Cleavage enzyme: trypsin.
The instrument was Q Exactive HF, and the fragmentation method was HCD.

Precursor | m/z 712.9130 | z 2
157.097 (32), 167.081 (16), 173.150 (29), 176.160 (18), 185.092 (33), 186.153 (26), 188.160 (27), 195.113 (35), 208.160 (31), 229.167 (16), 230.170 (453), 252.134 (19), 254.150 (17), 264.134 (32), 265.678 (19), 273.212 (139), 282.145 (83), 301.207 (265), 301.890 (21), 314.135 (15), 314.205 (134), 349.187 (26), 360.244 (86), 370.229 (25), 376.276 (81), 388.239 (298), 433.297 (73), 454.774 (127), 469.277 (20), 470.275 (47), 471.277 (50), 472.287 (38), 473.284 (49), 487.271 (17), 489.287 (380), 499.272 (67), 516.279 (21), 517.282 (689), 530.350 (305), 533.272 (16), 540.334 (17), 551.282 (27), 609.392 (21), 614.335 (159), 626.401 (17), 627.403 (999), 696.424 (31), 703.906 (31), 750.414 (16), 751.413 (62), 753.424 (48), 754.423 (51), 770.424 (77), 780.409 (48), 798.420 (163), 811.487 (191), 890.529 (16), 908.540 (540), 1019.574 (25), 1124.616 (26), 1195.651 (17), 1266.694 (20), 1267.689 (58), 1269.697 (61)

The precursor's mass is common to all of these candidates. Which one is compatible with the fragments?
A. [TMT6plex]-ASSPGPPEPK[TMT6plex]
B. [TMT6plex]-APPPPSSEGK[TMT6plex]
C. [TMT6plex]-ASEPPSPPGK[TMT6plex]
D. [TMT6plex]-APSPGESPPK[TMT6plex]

C, namely [TMT6plex]-ASEPPSPPGK[TMT6plex].

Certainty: 0.99
Fragment matches: 376.276 -> y1 | 433.297 -> y2 | 530.350 -> y3 | 627.403 -> y4 | 811.487 -> y6 | 908.540 -> y7 | 454.774 -> y7^2+ | 1124.616 -> y9 | 301.207 -> b1 | 388.239 -> b2 | 517.282 -> b3 | 614.335 -> b4 | 798.420 -> b6 | 609.392 -> y4-H2O | 696.424 -> y5-H2O | 890.529 -> y7-H2O | 1019.574 -> y8-H2O | 370.229 -> b2-H2O | 499.272 -> b3-H2O | 780.409 -> b6-H2O | 273.212 -> a1 | 360.244 -> a2 | 489.287 -> a3 | 770.424 -> a6 | 703.906 -> prec-H2O^2+ | 157.097 -> int PS-CO | 167.081 -> int PS-H2O | 185.092 -> int PS | 195.113 -> int PP | 252.134 -> int PPG | 264.134 -> int PPS-H2O | 282.145 -> int PPS | 314.135 -> int SEP | 533.272 -> int PPSPPG | 230.170 -> tag ion